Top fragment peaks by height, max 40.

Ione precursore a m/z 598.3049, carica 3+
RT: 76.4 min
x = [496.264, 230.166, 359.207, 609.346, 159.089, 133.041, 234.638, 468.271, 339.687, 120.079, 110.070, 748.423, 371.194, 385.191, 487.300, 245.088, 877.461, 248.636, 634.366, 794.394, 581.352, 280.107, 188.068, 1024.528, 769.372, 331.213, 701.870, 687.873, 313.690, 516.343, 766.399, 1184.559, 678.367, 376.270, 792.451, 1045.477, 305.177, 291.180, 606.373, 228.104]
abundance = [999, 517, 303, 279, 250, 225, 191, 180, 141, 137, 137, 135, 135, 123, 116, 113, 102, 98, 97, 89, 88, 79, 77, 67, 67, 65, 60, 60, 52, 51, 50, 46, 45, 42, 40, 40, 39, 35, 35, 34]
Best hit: [TMT6plex]-EHIC[Carbamidomethyl]FEK[TMT6plex]WW
P(correct): 0.99
Share of listed intensity explained: 78%
Source protein: Oxidoreductase NAD-binding domain-containing protein 1 (Oxnad1, Q8VE38)
Protein's organism: Mus musculus
Observed mass: 1791.893 Da
Labelled peaks:
748.423  y3
877.461  y4
1024.528  y5
1184.559  y6
359.207  b1
496.264  b2
248.636  b2++
609.346  b3
305.177  b3++
769.372  b4
385.191  b4++
1045.477  b6
701.870  b7++
331.213  a1
468.271  a2
581.352  a3
487.300  EK[TMT6plex] internal
634.366  FEK[TMT6plex] internal
794.394  C[Carbamidomethyl]FEK[TMT6plex] internal
110.070  immonium H
120.079  immonium F
133.041  immonium C(cam)
159.089  immonium W
230.166  tag ion

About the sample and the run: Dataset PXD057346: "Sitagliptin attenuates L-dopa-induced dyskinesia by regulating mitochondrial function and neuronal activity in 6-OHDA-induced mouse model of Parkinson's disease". Material from Mus musculus was analysed. Peptides were produced with trypsin as the protease. The peptide ions were fragmented by HCD; the mass spectrometer was Orbitrap Exploris 240.